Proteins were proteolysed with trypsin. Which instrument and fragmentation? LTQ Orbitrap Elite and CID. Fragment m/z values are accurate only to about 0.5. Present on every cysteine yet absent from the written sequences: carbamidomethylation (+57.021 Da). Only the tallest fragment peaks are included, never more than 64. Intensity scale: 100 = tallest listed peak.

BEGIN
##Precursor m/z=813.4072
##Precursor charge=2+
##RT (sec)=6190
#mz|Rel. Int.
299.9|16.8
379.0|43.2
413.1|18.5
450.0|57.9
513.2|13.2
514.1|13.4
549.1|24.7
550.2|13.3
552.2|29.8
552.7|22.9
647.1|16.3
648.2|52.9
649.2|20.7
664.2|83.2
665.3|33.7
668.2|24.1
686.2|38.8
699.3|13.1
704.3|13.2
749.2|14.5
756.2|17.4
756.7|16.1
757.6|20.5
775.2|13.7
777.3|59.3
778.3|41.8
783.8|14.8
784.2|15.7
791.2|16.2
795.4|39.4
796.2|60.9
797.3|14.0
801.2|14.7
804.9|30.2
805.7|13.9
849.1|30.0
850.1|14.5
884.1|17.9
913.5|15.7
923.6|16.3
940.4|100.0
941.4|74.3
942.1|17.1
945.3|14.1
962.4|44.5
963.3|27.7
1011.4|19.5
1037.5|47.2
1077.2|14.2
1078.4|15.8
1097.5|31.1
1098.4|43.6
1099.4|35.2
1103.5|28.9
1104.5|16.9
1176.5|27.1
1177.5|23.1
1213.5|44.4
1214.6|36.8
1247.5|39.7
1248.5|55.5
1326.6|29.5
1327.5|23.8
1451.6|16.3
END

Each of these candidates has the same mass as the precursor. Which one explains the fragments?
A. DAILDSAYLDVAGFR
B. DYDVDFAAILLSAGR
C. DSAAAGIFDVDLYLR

DAILDSAYLDVAGFR (A).

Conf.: high
Explained peaks: 299.9 = b3+, 379.0 = y3+, 413.1 = b4+, 450.0 = y4+, 549.1 = y5+, 647.1 = y6-NH3+, 664.2 = y6+, 665.3 = y6+ isotope, 668.2 = b7-H2O+, 686.2 = b7+, 777.3 = y7+, 849.1 = b8+, 850.1 = b8+ isotope, 940.4 = y8+, 941.4 = y8+ isotope, 962.4 = b9+, 963.3 = b9+ isotope, 1011.4 = y9+, 1098.4 = y10+, 1099.4 = y10+ isotope, 1176.5 = b11+, 1177.5 = b11+ isotope, 1213.5 = y11+, 1214.6 = y11+ isotope, 1247.5 = b12+, 1326.6 = y12+, 1327.5 = y12+ isotope, 1451.6 = b14+